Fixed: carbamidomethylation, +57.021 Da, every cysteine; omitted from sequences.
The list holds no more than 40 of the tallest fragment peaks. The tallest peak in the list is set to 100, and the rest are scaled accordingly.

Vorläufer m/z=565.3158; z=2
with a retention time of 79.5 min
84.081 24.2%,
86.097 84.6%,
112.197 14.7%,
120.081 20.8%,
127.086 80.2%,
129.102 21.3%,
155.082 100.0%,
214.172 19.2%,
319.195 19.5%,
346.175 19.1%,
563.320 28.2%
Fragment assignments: 319.195 -> y3; 563.320 -> y5; 155.082 -> b2; 129.102 -> y1-H2O; 127.086 -> a2; 346.175 -> internal PFT; 84.081 -> imm. K-NH3; 86.097 -> imm. L/I; 120.081 -> imm. F
Ranked matches:
1) GPLEGIPFTAK	fairly confident
Modified residues: none | Elemental formula: C53H84N12O15 | Calculated monoisotopic mass: 1128.6179 Da | Error: -0.8 ppm | Matched intensity: 92% | Bond coverage: 3 of 10 | Order not fixed by the main ion series: G1-P2, L3-I6, P7-F8, T9-K11

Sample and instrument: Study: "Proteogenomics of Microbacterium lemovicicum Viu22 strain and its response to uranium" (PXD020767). The sample under study is from Microbacterium sp. LEw-1055. Recorded for this sample: strain: Viu22. The digest was prepared with trypsin. Run on Q Exactive HF.